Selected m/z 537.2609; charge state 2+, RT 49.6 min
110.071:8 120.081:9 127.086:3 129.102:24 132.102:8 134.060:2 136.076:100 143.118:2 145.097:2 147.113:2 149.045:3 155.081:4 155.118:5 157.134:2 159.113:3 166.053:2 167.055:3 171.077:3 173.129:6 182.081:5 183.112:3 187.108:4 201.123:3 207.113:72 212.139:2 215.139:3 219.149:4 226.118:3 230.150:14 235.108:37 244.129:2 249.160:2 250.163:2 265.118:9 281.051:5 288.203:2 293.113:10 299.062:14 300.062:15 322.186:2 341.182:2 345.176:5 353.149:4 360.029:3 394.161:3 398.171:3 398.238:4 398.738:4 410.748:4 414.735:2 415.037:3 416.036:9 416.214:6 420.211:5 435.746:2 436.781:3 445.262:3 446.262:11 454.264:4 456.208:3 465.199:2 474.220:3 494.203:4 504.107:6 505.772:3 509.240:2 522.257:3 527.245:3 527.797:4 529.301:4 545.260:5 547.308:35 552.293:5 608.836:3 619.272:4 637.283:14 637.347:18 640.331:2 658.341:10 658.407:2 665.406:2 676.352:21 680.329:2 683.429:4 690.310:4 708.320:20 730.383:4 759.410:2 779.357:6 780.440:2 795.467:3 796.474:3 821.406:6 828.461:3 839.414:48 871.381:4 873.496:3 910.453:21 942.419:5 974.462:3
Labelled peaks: y1 = 132.10; imm. Y = 136.08; a2 = 207.11; internal TK-H2O = 212.14; internal TK = 230.15; b2 = 235.11; internal KD = 244.13; internal YE-CO = 265.12; internal YE = 293.11; internal TKD = 345.18; internal YET = 394.16; b3 = 398.17; internal TKDA = 416.21; y7 2+ = 420.21; y4 = 446.26; internal AYET = 465.20; internal ETKD = 474.22; internal YETK = 522.26; y5-H2O = 529.30; y5 = 547.31; y6-H2O = 658.34; y6 = 676.35; y7-H2O = 821.41; y7 = 839.41; b7 = 871.38; y8 = 910.45; b8 = 942.42
Putative peptide: YAYETKDAL, firm, 99%
Modified residues: none
Calculated mass: 1072.5077 Da
Precursor mass error: -0.4 ppm
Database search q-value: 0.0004
Precursor neutral mass: 1072.507 Da
Stretches of unproven order: K6-D7

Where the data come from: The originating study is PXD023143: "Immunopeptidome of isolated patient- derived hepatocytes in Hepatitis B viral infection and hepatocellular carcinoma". Material from Homo sapiens was analysed. Sample details: extract: HLA-I bound peptides (immunoprecipitation). Keep in mind that nobody digested this sample with a protease before measuring it. MS/MS on Orbitrap Fusion Lumos, fragmentation by HCD.